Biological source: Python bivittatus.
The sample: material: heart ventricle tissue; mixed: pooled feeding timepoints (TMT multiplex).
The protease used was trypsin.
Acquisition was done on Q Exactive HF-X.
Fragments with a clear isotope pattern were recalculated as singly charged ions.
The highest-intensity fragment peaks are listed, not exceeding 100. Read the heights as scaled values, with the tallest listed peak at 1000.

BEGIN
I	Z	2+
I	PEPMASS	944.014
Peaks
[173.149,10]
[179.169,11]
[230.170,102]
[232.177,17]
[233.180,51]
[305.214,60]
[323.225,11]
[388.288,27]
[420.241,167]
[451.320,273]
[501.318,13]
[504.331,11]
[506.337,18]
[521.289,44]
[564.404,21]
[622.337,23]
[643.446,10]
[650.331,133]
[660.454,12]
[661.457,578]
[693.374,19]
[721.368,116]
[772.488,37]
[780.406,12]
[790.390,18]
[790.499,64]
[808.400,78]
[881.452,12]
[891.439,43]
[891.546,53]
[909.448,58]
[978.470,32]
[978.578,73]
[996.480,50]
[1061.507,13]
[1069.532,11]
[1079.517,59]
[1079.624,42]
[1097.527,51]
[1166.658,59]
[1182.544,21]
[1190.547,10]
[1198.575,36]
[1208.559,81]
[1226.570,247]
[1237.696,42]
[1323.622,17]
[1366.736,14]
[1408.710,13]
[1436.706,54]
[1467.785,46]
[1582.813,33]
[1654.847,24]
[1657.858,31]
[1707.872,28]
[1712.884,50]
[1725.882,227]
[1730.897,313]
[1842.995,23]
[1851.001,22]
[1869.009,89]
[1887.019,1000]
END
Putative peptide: (+304.21)-DTEASTSTEPLK(+304.21) (almost certain)
Modifications: a TMTpro tag on the N-terminus and a TMTpro tag on K12; Share of listed intensity explained: 76%; Bonds covered: 11 of 11; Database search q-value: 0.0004; Protein match: Xin actin-binding repeat-containing protein 1-like (LOC103065898, A0A9F5MTW9); Residues: 1047-1058; Organism: Python bivittatus; Neutral mass: 1886.013 Da; Stretches of unproven order: none
Fragment ions:
m/z 305.214: cleaved tag
m/z 420.241: b1
m/z 451.320: y1
m/z 521.289: b2
m/z 564.404: y2
m/z 622.337: a3
m/z 643.446: y3-H2O
m/z 650.331: b3
m/z 661.457: y3
m/z 693.374: a4
m/z 721.368: b4
m/z 772.488: y4-H2O
m/z 780.406: a5
m/z 790.390: b5-H2O
m/z 790.499: y4
m/z 808.400: b5
m/z 881.452: a6
m/z 891.439: b6-H2O
m/z 891.546: y5
m/z 909.448: b6
m/z 978.470: b7-H2O
m/z 978.578: y6
m/z 996.480: b7
m/z 1069.532: a8
m/z 1079.517: b8-H2O
m/z 1079.624: y7
m/z 1097.527: b8
m/z 1166.658: y8
m/z 1198.575: a9
m/z 1208.559: b9-H2O
m/z 1226.570: b9
m/z 1237.696: y9
m/z 1323.622: b10
m/z 1366.736: y10
m/z 1408.710: a11
m/z 1436.706: b11
m/z 1467.785: y11
m/z 1887.019: p